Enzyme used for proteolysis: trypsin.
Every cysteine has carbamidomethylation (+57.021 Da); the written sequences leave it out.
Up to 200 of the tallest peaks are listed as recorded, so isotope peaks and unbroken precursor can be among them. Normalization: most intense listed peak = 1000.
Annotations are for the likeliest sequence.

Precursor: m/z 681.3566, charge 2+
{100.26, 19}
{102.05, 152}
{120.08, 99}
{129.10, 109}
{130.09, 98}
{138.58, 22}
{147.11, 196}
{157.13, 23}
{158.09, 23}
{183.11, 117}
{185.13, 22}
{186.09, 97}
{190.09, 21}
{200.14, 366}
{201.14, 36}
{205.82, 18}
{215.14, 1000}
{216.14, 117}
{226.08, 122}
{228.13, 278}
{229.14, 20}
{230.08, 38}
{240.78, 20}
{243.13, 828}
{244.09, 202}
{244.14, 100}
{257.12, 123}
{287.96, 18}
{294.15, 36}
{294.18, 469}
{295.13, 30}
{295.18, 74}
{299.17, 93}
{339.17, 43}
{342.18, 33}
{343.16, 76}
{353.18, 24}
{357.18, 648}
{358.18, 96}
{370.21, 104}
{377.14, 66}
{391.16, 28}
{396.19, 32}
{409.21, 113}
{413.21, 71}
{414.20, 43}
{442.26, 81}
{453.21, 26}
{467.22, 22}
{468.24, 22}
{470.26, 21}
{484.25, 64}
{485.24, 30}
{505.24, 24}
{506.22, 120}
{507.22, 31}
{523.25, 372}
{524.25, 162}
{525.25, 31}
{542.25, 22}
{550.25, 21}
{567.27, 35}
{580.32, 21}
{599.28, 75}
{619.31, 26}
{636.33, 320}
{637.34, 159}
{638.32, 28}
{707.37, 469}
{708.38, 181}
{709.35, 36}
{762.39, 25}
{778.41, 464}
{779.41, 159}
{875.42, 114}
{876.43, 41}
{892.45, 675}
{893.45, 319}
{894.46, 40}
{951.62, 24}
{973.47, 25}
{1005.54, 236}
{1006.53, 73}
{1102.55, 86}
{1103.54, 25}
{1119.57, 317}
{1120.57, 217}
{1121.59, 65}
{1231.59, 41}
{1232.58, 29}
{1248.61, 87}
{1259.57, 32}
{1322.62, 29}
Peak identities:
* 147.11 = y1 +K
* 294.18 = y2 +F
* 409.21 = y3 +D
* 523.25 = y4 +N
* 636.33 = y5 +L
* 707.37 = y6 +A
* 778.41 = y7 +A
* 892.45 = y8 +N
* 1005.54 = y9 +L
* 1119.57 = y10 +N
* 1248.61 = y11 +E
* 243.13 = b2 +IE
* 357.18 = b3 +N
* 470.26 = b4 +L
* 129.10 = y1-H2O
* 130.09 = y1-NH3
* 505.24 = y4-H2O
* 506.22 = y4-NH3
* 619.31 = y5-NH3
* 875.42 = y8-NH3
* 1102.55 = y10-NH3
* 1231.59 = y11-NH3
* 339.17 = b3-H2O
* 567.27 = b5-NH3
* 709.35 = b7-NH3
* 215.14 = a2
* 442.26 = a4
* 157.13 = int AL-CO
* 158.09 = int NA-CO
* 185.13 = int AL
* 186.09 = int NA
* 200.14 = int NL-CO
* 226.08 = int EN-H2O
* 228.13 = int NL
* 230.08 = int ND
* 244.09 = int EN
* 257.12 = int NAA
* 299.17 = int LNA
* 342.18 = int NLN
* 343.16 = int LND
* 370.21 = int LNAA
* 377.14 = int NDF
* 413.21 = int NLNA
* 414.20 = int ALND
* 102.05 = imm. E
* 120.08 = imm. F
* 201.14 = int NL-CO iso1
* 216.14 = a2 iso1
* 229.14 = int NL iso1
* 244.14 = b2 iso1
* 295.18 = y2 iso1
* 358.18 = b3 iso1
* 507.22 = y4-NH3 iso1
* 524.25 = y4 iso1
* 637.34 = y5 iso1
* 708.38 = y6 iso1
* 779.41 = y7 iso1
* 876.43 = y8-NH3 iso1
* 893.45 = y8 iso1
* 894.46 = y8 iso2
* 1103.54 = y10-NH3 iso1
* 1120.57 = y10 iso1
Top candidate: IENLNAALNDFK [secure]
Chemical formula: C60H96N16O20; Precursor error: -0.0 ppm; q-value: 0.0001; Protein's organism: Helicobacter pylori; Stretches of unproven order: none